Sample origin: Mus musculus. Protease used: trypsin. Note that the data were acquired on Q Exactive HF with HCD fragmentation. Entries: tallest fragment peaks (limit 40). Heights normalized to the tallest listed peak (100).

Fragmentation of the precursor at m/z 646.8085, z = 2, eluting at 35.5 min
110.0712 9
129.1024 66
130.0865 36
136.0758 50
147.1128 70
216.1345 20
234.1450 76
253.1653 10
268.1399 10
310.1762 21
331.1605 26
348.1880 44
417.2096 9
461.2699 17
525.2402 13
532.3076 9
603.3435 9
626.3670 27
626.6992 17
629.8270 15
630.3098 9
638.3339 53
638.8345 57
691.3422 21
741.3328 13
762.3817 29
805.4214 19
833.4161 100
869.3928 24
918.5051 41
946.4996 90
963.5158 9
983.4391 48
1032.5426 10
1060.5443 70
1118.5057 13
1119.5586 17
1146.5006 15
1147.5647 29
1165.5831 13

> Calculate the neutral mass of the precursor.
1291.602 Da, which is the difference m/z − 1.00728 multiplied by 2.

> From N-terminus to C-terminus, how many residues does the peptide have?
It has 10 residues.

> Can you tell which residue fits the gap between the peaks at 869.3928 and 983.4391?
Subtraction gives 114.0463, which matches the residue mass of asparagine (N) (114.0429).

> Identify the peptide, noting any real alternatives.
[-17.0265]-QRQEICQNYK
Probability correct: 0.99

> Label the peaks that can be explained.
y(1)-H2O at 129.1024, y(1)-NH3 at 130.0865, Y immonium at 136.0758, y(1) at 147.1128, b(2) at 268.1399, y(2) at 310.1762, b(4) at 525.2402, b(5) at 638.3339, b(6) at 741.3328, b(7) at 869.3928, b(8) at 983.4391, a(9) at 1118.5057, b(9) at 1146.5006
Likely also present: LREYEAALNSK, charge 2, m/z 647.34; its peaks: y(2) at 234.1450, y(3) at 348.1880, y(4) at 461.2699, y(5) at 532.3076, y(6) at 603.3435, b(5) at 691.3422, b(6) at 762.3817, b(7) at 833.4161, b(8) at 946.4996, b(9) at 1060.5443